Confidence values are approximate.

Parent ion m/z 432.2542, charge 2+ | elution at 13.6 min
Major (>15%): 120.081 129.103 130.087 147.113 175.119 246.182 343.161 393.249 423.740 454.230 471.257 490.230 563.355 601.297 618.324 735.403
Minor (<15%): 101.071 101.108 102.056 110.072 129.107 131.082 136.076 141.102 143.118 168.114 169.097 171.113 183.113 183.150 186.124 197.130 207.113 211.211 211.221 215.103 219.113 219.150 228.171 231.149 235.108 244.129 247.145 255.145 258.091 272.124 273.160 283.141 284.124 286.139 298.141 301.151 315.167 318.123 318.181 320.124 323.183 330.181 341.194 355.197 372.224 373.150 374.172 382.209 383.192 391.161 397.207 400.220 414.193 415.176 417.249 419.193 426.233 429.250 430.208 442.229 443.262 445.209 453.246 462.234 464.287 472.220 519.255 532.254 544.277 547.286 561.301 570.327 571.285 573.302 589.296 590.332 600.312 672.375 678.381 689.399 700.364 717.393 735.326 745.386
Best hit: KGDVAFVK (confident, 99%)
Intensity explained: 80%
Backbone bonds with an ion: 7 of 7
Order not fixed by the main ion series: none
Assignments:
101.108: a(1)
120.081: imm. F
129.103: y(1)-H2O
130.087: y(1)-NH3
143.118: internal-VA-CO
147.113: y(1)
168.114: b(2)-H2O
169.097: b(2)-NH3
171.113: internal-VA
186.124: b(2)
215.103: internal-DV
219.113: internal-AF
219.150: internal-FV-CO
228.171: y(2)-H2O
246.182: y(2)
247.145: internal-FV
272.124: internal-GDV
283.141: b(3)-H2O
284.124: b(3)-NH3
286.139: internal-DVA
301.151: b(3)
318.181: internal-VAF
343.161: internal-GDVA
372.224: a(4)
382.209: b(4)-H2O
383.192: b(4)-NH3
393.249: y(3)
400.220: b(4)
417.249: internal-VAFV
423.740: precursor-NH3²⁺
443.262: a(5)
453.246: b(5)-H2O
454.230: b(5)-NH3
464.287: y(4)
471.257: b(5)
563.355: y(5)
590.332: a(6)
600.312: b(6)-H2O
601.297: b(6)-NH3
618.324: b(6)
678.381: y(6)
689.399: a(7)
700.364: b(7)-NH3
717.393: b(7)
735.403: y(7)

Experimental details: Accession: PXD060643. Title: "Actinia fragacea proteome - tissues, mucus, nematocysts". The sample under study is from Actinia fragacea. Recorded for this sample: extract: SDT buffer protein extract, trypsin digest. Enzyme used for proteolysis: trypsin. The measurements used Q Exactive HF as the mass spectrometer and HCD for fragmentation.